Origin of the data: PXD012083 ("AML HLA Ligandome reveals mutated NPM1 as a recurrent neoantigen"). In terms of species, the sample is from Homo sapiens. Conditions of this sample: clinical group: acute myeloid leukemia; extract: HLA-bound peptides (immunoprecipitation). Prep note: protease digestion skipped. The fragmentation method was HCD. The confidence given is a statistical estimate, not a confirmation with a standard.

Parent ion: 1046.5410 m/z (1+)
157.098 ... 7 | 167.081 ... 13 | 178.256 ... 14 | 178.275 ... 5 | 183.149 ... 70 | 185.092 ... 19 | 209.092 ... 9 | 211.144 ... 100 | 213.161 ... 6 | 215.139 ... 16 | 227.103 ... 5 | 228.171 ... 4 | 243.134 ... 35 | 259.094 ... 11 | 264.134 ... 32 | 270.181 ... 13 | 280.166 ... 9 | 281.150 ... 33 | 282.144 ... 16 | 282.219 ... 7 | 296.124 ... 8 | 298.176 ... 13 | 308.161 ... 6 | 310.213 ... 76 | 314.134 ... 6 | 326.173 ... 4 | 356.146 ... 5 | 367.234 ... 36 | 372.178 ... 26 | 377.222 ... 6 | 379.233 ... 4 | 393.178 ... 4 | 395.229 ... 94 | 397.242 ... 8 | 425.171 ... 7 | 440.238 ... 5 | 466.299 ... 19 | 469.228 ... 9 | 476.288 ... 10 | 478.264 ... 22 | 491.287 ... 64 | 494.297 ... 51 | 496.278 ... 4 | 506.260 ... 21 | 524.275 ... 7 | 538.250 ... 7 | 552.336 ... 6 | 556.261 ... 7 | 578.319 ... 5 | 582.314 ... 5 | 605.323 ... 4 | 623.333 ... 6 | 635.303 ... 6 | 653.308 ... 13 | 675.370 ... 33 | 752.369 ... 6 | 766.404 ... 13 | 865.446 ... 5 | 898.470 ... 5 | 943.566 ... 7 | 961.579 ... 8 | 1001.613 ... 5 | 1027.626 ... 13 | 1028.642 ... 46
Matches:
1. IEEPSPIVY [confident, 99%]
Calculated monoisotopic mass: 1045.5332 Da
Precursor mass error: +0.5 ppm
Explained intensity: 51%
Cleavages seen: 6 of 8
Protein: Protein ELYS (AHCTF1, Q8WYP5)
Protein positions: 1083-1091
Ion assignments:
157.098 ... 7 = ? | 167.081 ... 13 = ? | 178.256 ... 14 = ? | 178.275 ... 5 = ? | 183.149 ... 70 = ? | 185.092 ... 19 = ? | 209.092 ... 9 = ? | 211.144 ... 100 = ? | 213.161 ... 6 = ? | 215.139 ... 16 = a2 | 227.103 ... 5 = ? | 228.171 ... 4 = ? | 243.134 ... 35 = b2 | 259.094 ... 11 = ? | 264.134 ... 32 = internal PSP-H2O | 270.181 ... 13 = ? | 280.166 ... 9 = internal SPI-H2O | 281.150 ... 33 = y2 | 282.144 ... 16 = internal PSP | 282.219 ... 7 = ? | 296.124 ... 8 = internal EPS-H2O | 298.176 ... 13 = internal SPI | 308.161 ... 6 = ? | 310.213 ... 76 = internal PIV | 314.134 ... 6 = internal EPS | 326.173 ... 4 = ? | 356.146 ... 5 = internal EEP | 367.234 ... 36 = ? | 372.178 ... 26 = b3 | 377.222 ... 6 = ? | 379.233 ... 4 = ? | 393.178 ... 4 = ? | 395.229 ... 94 = internal PSPI | 397.242 ... 8 = internal SPIV | 425.171 ... 7 = ? | 440.238 ... 5 = ? | 466.299 ... 19 = ? | 469.228 ... 9 = b4 | 476.288 ... 10 = ? | 478.264 ... 22 = ? | 491.287 ... 64 = y4 | 494.297 ... 51 = internal PSPIV | 496.278 ... 4 = ? | 506.260 ... 21 = ? | 524.275 ... 7 = ? | 538.250 ... 7 = b5-H2O | 552.336 ... 6 = ? | 556.261 ... 7 = b5 | 578.319 ... 5 = y5 | 582.314 ... 5 = ? | 605.323 ... 4 = ? | 623.333 ... 6 = ? | 635.303 ... 6 = b6-H2O | 653.308 ... 13 = b6 | 675.370 ... 33 = y6 | 752.369 ... 6 = ? | 766.404 ... 13 = b7 | 865.446 ... 5 = ? | 898.470 ... 5 = ? | 943.566 ... 7 = ? | 961.579 ... 8 = ? | 1001.613 ... 5 = ? | 1027.626 ... 13 = ? | 1028.642 ... 46 = ?